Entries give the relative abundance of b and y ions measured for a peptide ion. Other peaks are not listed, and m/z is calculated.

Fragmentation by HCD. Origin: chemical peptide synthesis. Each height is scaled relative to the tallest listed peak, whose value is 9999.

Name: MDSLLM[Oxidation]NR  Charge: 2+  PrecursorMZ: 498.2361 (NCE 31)
175.119 690 (y1)
247.075 5995 (b2)
275.144 410 (y4(2+))
289.162 1422 (y2)
331.686 437 (y5(2+))
334.107 3137 (b3)
375.202 116 (y6(2+))
436.197 4148 (y3)
447.191 345 (b4)
549.281 8734 (y4)
560.275 122 (b5)
662.365 2861 (y5)
749.397 9999 (y6)
864.424 8197 (y7)

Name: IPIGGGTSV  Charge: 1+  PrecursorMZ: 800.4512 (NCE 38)
118.086 140 (y1)
205.118 1843 (y2)
211.144 9999 (b2)
306.166 412 (y3)
324.228 622 (b3)
363.187 101 (y4)
381.250 1660 (b4)
420.209 206 (y5)
438.271 239 (b5)
477.230 1032 (y6)
495.293 442 (b6)
590.314 520 (y7)
596.340 155 (b7)
683.372 121 (b8)
687.367 2595 (y8)

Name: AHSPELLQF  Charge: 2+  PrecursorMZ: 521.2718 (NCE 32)
166.086 4868 (y1)
209.103 1324 (b2)
294.145 1272 (y2)
296.135 3278 (b3)
318.161 429 (b6(2+))
374.703 558 (b7(2+))
522.231 3200 (b5)
635.315 9999 (b6)
748.399 4675 (b7)
876.457 992 (b8)

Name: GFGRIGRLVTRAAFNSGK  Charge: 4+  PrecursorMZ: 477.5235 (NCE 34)
147.113 8808 (y1)
204.134 1869 (y2)
205.097 460 (b2)
262.119 278 (b3)
291.166 1027 (y3)
372.717 1808 (b7(2+))
405.209 399 (y4)
405.247 640 (b11(3+))
418.220 161 (b4)
428.926 202 (b12(3+))
429.259 179 (b8(2+))
452.605 954 (b13(3+))
459.597 228 (y13(3+))
476.254 499 (y9(2+))
478.793 220 (b9(2+))
497.291 463 (y14(3+))
501.628 2184 (b14(3+))
525.788 359 (y10(2+))
529.317 255 (b10(2+))
539.643 5497 (b15(3+))
549.325 462 (y15(3+))
552.278 627 (y5)
568.332 1004 (y16(3+))
568.653 4118 (b16(3+))
582.330 2220 (y11(2+))
587.660 9999 (b17(3+))
588.325 4443 (b6)
623.315 476 (y6)
744.426 296 (b7)

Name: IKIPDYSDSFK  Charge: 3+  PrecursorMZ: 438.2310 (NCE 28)
147.113 1413 (y1)
191.110 30 (y3(2+))
226.665 69 (b4(2+))
242.186 3669 (b2)
248.624 135 (y4(2+))
284.179 1609 (b5(2+))
292.140 812 (y5(2+))
294.181 1306 (y2)
355.270 2837 (b3)
365.710 250 (b6(2+))
373.671 756 (y6(2+))
381.213 3437 (y3)
409.226 110 (b7(2+))
452.323 155 (b4)
466.740 35 (b8(2+))
479.711 3867 (y8(2+))
496.240 4973 (y4)
510.256 30 (b9(2+))
536.253 694 (y9(2+))
567.350 2824 (b5)
583.272 9999 (y5)
600.301 2141 (y10(2+))
730.413 510 (b6)
746.336 2590 (y6)
817.445 25 (b7)
861.362 829 (y7)
932.472 43 (b8)
958.415 3349 (y8)
1019.504 39 (b9)
1071.499 176 (y9)

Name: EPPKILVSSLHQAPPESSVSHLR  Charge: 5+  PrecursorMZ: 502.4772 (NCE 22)
175.119 375 (y1)
213.135 380 (y3(2+))
226.629 207 (b4(2+))
227.103 3757 (b2)
256.651 1296 (y4(2+))
283.171 672 (b5(2+))
288.203 330 (y2)
306.185 635 (y5(2+))
324.155 379 (b3)
339.713 1828 (b6(2+))
349.701 715 (y6(2+))
370.196 3469 (y10(3+))
389.247 1125 (b7(2+))
393.217 1479 (y7(2+))
401.236 1195 (b11(3+))
425.262 1302 (y3)
436.562 690 (y12(3+))
443.922 3952 (b12(3+))
452.250 904 (b4)
467.601 7953 (b13(3+))
482.248 469 (y13(3+))
499.952 1631 (b14(3+))
506.265 2341 (y9(2+))
512.294 5029 (y4)
519.943 354 (y14(3+))
548.953 584 (y15(3+))
554.791 9999 (y10(2+))
565.334 751 (b5)
575.317 1479 (b16(3+))
577.964 5781 (y16(3+))
590.309 2473 (y11(2+))
601.351 1090 (b11(2+))
604.328 665 (b17(3+))
610.987 5395 (y17(3+))
648.681 2109 (y18(3+))
654.339 826 (y12(2+))
665.380 484 (b12(2+))
686.376 423 (y19(3+))
700.898 3213 (b13(2+))
749.425 474 (b14(2+))
785.426 584 (y7)
1011.522 300 (y9)

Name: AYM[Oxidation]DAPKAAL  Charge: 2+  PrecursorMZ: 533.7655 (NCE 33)
132.102 3752 (y1)
203.139 1527 (y2)
235.108 3147 (b2)
250.166 101 (y5(2+))
274.176 229 (y3)
382.143 1043 (b3)
397.181 332 (b7(2+))
402.271 967 (y4)
416.715 1069 (y8(2+))
432.700 492 (b8(2+))
497.170 1199 (b4)
498.247 1030 (y9(2+))
499.324 9999 (y5)
568.207 918 (b5)
570.361 3200 (y6)
685.388 4060 (y7)
793.355 248 (b7)
832.423 3881 (y8)
864.392 1007 (b8)
935.429 769 (b9)
995.487 174 (y9)

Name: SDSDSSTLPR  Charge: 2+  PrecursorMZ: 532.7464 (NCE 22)
175.119 450 (y1)
203.066 9999 (b2)
272.172 8896 (y2)
290.098 2773 (b3)
330.687 130 (y6(2+))
385.256 2795 (y3)
388.201 49 (y7(2+))
405.125 3318 (b4)
431.717 2441 (y8(2+))
486.303 3906 (y4)
489.230 652 (y9(2+))
492.157 1965 (b5)
573.336 5668 (y5)
579.189 735 (b6)
660.367 7631 (y6)
680.237 584 (b7)
775.394 3015 (y7)
793.321 1306 (b8)
862.427 9438 (y8)
890.374 89 (b9)
977.453 328 (y9)